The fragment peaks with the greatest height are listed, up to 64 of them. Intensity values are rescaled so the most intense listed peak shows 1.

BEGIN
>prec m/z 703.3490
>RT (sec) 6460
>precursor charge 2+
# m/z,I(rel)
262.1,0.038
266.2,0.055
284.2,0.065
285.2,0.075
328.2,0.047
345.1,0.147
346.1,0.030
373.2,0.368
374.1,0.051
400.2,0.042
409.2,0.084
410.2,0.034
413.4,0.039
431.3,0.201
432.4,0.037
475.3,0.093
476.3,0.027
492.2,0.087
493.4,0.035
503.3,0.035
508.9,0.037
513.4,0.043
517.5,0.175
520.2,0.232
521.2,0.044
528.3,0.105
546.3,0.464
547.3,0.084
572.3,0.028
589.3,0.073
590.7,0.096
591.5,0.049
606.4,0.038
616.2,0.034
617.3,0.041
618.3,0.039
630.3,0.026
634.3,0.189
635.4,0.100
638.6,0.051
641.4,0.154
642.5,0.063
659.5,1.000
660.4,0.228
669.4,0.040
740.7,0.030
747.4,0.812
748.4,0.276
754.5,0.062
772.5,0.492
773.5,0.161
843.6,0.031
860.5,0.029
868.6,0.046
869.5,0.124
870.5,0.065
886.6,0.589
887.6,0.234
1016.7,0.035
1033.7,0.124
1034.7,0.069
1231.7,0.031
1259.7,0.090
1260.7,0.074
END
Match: (pyro)-QNFFNILDFHK
Reliability: very strong, 99%
Mods: cyclisation to pyroglutamate on the N-terminus | Chemical formula: C68H92N16O17 | Monoisotopic mass: 1404.6826 Da | Backbone bonds with an ion: 8 of 10 | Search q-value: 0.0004 | From protein: ATPase dynein-related AAA domain-containing protein (mhp696, Q5ZZL2) | Organism: Mesomycoplasma hyopneumoniae | Measured neutral mass: 1404.683 Da | Residues the ladder does not order: Q1-F3
Interpreted peaks: 266.2 = y2-H2O; 284.2 = y2; 345.1 = a3; 373.2 = b3; 374.1 = b3 M+1; 413.4 = y3-H2O; 431.3 = y3; 432.4 = y3 M+1; 492.2 = a4; 503.3 = b4-NH3; 517.5 = y8++; 520.2 = b4; 521.2 = b4 M+1; 528.3 = y4-H2O; 546.3 = y4; 547.3 = y4 M+1; 606.4 = a5; 617.3 = b5-NH3; 634.3 = b5; 635.4 = b5 M+1; 641.4 = y5-H2O; 642.5 = y5-H2O M+1; 659.5 = y5; 660.4 = y5 M+1; 747.4 = b6; 748.4 = b6 M+1; 754.5 = y6-H2O; 772.5 = y6; 773.5 = y6 M+1; 843.6 = b7-NH3; 860.5 = b7; 868.6 = y7-H2O; 869.5 = y7-NH3; 870.5 = y7-NH3 M+1; 886.6 = y7; 887.6 = y7 M+1; 1016.7 = y8-NH3; 1033.7 = y8; 1034.7 = y8 M+1; 1231.7 = a10; 1259.7 = b10; 1260.7 = b10 M+1

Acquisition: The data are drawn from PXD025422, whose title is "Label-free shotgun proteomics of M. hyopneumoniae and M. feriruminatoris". Organisms in this study: Mesomycoplasma hyopneumoniae 232 and Mycoplasma feriruminatoris. Recorded for this sample: strain: 232; material: cells; medium: Hayflick medium without glucose with 0.5% sodium pyruvate; time: 48 h growth. Proteolysis: trypsin. Acquisition: CID on LTQ Orbitrap Velos. Expect fragment mass errors of up to 0.5 m/z.